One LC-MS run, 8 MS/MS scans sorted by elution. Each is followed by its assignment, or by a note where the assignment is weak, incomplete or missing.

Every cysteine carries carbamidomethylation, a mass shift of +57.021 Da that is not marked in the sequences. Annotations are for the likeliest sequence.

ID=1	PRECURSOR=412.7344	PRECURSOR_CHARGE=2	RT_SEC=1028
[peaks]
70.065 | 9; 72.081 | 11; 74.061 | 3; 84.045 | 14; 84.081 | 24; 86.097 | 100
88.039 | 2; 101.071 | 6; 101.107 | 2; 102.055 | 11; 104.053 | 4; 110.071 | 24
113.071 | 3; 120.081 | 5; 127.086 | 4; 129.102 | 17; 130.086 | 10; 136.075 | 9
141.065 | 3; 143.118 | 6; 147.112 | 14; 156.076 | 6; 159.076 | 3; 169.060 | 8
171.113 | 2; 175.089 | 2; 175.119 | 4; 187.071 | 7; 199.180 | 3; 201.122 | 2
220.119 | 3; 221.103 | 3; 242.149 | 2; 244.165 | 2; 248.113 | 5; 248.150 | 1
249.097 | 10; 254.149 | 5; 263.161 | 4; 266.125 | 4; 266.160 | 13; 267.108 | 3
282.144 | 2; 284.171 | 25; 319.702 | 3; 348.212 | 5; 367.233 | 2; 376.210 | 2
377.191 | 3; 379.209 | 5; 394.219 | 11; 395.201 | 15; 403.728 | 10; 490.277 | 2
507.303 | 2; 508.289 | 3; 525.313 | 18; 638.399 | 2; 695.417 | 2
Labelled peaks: y(1) at 147.112, y(2) at 284.171, y(4) at 525.313, y(4)^2 at 263.161, y(5) at 638.399, y(5)^2 at 319.702, y(6) at 695.417, y(6)^2 at 348.212, b(2) at 187.071, y(1)-H2O at 129.102, y(1)-NH3 at 130.086, y(2)-H2O at 266.160, y(3)-H2O at 394.219, y(3)-NH3 at 395.201, y(4)-H2O at 507.303, y(4)-NH3 at 508.289, b(2)-H2O at 169.060, b(3)-H2O at 282.144, a(1) at 102.055, a(2) at 159.076, prec-H2O^2 at 403.728, int. GL-CO at 143.118, int. GL at 171.113, int. LQ at 242.149, int. QH at 266.125, int. LQH at 379.209, imm. E-H2O at 84.045, imm. K-NH3 at 84.081, imm. L/I at 86.097, imm. Q at 101.071, imm. K at 101.107, imm. H at 110.071
Call: EGLLQHK
Confidence: more likely than not

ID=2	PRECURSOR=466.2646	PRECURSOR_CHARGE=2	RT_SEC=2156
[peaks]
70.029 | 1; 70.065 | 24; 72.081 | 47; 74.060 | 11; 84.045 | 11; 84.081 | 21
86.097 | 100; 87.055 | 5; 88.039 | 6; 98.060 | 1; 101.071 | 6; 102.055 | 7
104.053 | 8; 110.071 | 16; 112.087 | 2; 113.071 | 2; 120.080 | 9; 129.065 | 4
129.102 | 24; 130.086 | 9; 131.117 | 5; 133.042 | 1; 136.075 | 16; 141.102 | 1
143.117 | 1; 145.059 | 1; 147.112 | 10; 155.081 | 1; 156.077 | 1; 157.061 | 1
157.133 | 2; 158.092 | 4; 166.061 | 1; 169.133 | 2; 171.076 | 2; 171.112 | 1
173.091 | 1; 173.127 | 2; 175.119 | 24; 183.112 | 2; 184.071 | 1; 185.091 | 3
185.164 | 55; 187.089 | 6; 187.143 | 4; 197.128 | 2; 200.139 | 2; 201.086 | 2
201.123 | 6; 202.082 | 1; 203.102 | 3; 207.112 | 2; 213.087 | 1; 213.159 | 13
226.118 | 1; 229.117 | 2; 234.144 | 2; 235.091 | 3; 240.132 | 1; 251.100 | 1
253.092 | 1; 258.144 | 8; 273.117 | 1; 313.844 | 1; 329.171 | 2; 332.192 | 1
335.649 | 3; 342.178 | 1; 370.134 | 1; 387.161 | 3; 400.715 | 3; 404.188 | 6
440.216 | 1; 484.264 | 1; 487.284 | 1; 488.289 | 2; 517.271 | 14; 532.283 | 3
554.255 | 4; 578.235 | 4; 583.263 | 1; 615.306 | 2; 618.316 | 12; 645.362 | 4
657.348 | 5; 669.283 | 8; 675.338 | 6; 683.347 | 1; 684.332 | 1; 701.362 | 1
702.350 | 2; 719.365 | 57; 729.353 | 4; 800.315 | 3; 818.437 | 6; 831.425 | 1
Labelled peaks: y(1) at 175.119, y(3) at 404.188, y(4) at 517.271, y(5) at 618.316, y(6) at 719.365, y(7) at 818.437, b(2) at 213.159, y(1)-NH3 at 158.092, y(2)-NH3 at 273.117, y(3)-NH3 at 387.161, y(7)-H2O^2 at 400.715, a(2) at 185.164, int. VT-CO at 173.127, int. VT-H2O at 183.112, int. TT-H2O at 185.091, int. VT at 201.123, int. TT at 203.102, imm. V at 72.081, imm. T at 74.060, imm. L/I at 86.097, imm. N at 87.055, imm. D at 88.039, imm. R-NH3 at 112.087
Call: LVTTINDR
Confidence: highly likely

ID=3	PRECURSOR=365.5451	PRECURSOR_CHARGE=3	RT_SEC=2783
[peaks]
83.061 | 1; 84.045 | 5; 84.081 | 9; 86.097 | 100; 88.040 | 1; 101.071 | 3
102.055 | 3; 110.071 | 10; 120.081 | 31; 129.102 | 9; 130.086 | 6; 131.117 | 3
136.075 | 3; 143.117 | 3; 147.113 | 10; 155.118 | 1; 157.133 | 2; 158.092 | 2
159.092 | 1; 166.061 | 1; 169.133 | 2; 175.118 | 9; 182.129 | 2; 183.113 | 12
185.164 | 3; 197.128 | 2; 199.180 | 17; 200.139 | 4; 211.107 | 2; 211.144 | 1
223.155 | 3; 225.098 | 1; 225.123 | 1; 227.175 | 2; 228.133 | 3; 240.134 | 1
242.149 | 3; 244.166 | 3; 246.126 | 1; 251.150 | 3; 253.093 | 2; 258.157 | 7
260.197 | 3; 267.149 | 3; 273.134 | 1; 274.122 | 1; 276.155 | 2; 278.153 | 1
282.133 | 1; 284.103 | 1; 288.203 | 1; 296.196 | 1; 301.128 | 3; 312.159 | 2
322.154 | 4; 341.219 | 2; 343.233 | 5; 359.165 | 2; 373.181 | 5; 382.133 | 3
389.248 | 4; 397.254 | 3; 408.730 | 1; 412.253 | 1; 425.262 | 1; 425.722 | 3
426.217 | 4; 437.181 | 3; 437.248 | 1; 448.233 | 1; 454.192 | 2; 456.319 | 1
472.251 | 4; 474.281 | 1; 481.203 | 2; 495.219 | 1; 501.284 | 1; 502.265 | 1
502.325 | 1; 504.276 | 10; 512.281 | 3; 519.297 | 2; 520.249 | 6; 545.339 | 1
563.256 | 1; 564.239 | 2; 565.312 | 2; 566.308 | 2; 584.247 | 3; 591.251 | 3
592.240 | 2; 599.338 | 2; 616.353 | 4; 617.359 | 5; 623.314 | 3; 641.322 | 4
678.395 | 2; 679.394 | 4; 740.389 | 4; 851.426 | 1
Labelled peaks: y(1) at 147.113, y(2) at 260.197, y(3) at 397.254, y(4) at 512.281, y(5) at 641.322, y(6) at 740.389, b(2) at 227.175, y(1)-H2O at 129.102, y(1)-NH3 at 130.086, y(5)-H2O at 623.314, y(5)-H2O^2 at 312.159, y(7)-NH3 at 851.426, y(7)-H2O^2 at 425.722, y(7)-NH3^2 at 426.217, b(5)-NH3 at 566.308, a(2) at 199.180, int. QV-CO at 200.139, int. HI-CO at 223.155, int. DH-CO at 225.098, int. QV at 228.133, int. IQ at 242.149, int. HI at 251.150, int. DH at 253.093, int. IQV at 341.219, int. EDH at 382.133, int. VEDH at 481.203, int. EDHI at 495.219, imm. E-H2O at 84.045, imm. K-NH3 at 84.081, imm. L/I at 86.097, imm. D at 88.040, imm. Q at 101.071, imm. E at 102.055, imm. H at 110.071
Call: LIQVEDHIK
Confidence: almost certain

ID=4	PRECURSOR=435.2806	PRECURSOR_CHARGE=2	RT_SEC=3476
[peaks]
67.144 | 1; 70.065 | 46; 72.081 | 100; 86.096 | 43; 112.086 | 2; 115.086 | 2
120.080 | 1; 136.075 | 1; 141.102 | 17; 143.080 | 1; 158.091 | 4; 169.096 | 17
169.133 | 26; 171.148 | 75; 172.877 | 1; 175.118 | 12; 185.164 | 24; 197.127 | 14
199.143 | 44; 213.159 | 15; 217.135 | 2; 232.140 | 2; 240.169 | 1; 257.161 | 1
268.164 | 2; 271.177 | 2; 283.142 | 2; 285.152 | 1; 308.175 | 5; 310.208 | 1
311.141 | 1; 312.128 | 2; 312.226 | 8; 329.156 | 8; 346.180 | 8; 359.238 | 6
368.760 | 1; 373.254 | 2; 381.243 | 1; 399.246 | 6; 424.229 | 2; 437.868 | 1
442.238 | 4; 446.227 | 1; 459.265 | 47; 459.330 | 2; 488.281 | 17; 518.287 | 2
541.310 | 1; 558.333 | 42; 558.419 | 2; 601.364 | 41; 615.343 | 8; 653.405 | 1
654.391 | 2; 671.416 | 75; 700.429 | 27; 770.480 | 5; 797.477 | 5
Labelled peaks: y(1) at 175.118, y(5) at 558.333, y(6) at 671.416, y(7) at 770.480, b(2) at 199.143, b(3) at 312.226, y(1)-NH3 at 158.091, y(5)-NH3 at 541.310, y(6)-H2O at 653.405, y(6)-NH3 at 654.391, b(5)-H2O^2 at 240.169, a(2) at 171.148, int. VI-CO at 185.164, int. VI at 213.159, imm. P at 70.065, imm. V at 72.081, imm. L/I at 86.096, imm. R-NH3 at 112.086
Call: VVIGKPTR
Confidence: about even
Further peaks fit a co-eluting peptide: APVIEALR [z=2] - b(2) at 169.096, b(3) at 268.164, y(3) at 359.238, y(4) at 488.281, y(5) at 601.364, y(6) at 700.429

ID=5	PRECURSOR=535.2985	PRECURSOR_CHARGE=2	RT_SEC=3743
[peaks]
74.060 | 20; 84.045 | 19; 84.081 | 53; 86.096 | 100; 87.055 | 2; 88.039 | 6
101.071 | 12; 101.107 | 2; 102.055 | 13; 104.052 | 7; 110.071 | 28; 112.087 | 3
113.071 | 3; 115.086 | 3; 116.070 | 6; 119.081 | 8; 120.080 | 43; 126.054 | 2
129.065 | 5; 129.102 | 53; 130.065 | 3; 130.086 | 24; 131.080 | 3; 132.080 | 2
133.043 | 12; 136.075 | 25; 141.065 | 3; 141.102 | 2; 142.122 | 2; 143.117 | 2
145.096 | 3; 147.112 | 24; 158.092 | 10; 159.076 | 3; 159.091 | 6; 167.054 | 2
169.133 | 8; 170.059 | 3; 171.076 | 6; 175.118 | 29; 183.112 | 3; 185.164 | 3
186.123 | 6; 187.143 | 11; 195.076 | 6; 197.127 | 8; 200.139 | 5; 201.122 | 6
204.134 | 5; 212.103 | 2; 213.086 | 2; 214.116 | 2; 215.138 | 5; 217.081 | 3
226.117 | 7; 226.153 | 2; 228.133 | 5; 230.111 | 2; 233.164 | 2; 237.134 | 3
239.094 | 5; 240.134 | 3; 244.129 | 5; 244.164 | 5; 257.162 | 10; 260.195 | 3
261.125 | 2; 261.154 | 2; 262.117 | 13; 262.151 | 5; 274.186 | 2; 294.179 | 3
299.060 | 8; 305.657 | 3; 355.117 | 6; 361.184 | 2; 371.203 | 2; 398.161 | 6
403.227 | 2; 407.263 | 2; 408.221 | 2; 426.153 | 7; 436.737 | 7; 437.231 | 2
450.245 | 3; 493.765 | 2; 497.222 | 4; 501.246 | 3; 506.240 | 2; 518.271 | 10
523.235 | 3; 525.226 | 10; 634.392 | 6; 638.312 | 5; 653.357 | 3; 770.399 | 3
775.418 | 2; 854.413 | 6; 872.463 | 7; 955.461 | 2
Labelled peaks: none made
Call: none found

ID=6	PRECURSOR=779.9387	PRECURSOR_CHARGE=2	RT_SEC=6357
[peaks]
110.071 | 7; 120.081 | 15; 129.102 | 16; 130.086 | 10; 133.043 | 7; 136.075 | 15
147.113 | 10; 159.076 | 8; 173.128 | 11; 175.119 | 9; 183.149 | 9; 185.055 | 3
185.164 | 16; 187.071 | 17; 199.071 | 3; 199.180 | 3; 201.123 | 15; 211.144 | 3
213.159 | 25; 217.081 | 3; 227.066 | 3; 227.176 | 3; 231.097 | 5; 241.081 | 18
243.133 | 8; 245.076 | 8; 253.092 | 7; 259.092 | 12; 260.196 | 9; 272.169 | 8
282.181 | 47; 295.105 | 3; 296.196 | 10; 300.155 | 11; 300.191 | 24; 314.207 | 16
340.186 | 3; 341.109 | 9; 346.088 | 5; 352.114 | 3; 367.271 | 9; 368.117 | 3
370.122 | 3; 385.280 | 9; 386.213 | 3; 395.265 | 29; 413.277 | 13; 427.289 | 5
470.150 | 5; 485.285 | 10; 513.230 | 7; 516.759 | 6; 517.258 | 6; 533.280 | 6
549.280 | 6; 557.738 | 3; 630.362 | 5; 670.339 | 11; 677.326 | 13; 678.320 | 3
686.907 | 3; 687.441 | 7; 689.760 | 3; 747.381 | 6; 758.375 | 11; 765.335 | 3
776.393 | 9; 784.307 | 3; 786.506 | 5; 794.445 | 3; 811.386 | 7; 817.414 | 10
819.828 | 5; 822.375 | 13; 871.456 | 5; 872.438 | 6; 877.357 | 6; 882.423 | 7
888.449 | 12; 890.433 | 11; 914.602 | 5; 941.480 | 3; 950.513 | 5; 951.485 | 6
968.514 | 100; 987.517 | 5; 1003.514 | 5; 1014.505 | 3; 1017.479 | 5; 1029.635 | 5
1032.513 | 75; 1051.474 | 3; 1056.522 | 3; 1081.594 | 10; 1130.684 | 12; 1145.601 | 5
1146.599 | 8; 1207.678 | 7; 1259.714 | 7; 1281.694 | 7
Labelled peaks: none made
Call: no reliable match

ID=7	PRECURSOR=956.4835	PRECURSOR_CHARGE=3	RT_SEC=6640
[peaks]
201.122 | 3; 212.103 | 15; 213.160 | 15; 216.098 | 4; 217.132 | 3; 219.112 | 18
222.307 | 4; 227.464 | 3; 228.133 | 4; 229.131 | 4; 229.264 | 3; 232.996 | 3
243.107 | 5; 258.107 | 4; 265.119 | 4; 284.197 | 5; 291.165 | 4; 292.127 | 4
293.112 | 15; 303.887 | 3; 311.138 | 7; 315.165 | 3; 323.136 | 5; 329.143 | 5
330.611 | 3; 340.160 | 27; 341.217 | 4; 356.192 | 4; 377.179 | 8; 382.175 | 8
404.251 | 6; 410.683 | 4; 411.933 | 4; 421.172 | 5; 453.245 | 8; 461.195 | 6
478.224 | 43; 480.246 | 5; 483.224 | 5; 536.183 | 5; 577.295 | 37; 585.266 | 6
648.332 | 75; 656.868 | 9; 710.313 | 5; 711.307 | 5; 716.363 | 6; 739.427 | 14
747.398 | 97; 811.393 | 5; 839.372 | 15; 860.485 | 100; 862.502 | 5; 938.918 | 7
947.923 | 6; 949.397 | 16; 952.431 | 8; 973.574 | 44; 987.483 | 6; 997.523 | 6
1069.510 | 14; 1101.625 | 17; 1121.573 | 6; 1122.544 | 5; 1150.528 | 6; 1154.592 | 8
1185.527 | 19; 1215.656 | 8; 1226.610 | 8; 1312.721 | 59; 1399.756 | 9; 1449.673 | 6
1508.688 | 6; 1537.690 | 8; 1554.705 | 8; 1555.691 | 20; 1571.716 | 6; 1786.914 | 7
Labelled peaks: none made
Call: unidentified

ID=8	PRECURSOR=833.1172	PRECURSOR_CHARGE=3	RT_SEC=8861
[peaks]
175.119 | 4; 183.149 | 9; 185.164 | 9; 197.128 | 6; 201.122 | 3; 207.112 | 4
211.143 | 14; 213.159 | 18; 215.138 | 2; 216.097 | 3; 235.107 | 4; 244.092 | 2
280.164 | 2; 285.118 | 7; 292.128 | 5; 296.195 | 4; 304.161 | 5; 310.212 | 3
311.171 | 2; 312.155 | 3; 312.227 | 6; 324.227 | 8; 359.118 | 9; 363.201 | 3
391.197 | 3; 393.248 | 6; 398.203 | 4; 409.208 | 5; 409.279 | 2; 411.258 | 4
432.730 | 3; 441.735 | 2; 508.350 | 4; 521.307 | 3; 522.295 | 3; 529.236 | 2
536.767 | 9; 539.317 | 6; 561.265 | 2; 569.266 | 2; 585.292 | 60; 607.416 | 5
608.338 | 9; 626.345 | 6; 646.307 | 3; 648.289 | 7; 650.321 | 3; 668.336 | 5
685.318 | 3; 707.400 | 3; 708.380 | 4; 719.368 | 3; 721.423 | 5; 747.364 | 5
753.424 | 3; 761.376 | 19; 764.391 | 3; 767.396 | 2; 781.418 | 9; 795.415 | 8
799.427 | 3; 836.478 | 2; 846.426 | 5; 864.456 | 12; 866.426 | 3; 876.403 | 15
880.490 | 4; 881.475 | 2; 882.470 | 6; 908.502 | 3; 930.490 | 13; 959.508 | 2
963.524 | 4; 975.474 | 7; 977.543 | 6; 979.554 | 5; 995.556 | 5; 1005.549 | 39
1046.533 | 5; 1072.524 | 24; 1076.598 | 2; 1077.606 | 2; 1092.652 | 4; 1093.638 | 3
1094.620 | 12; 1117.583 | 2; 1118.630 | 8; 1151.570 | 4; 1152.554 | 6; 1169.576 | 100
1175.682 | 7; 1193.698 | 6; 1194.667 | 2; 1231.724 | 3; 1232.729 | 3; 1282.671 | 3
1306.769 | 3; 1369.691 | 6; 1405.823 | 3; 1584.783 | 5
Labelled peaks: none made
Call: no peptide assigned

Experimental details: The origin of the sample is Mytilus edulis. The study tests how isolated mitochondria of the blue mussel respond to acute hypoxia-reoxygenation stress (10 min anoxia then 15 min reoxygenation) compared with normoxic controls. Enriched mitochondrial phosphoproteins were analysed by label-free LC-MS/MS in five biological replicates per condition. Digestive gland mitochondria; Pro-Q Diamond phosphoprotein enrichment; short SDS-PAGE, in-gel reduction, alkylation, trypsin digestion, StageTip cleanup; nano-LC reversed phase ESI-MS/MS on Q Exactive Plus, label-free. Sample details: material: digestive gland mitochondria; extract: phosphoprotein enrichment; treatment: hypoxia-reoxygenation (10 min anoxia, 15 min reoxygenation). Enzyme: trypsin.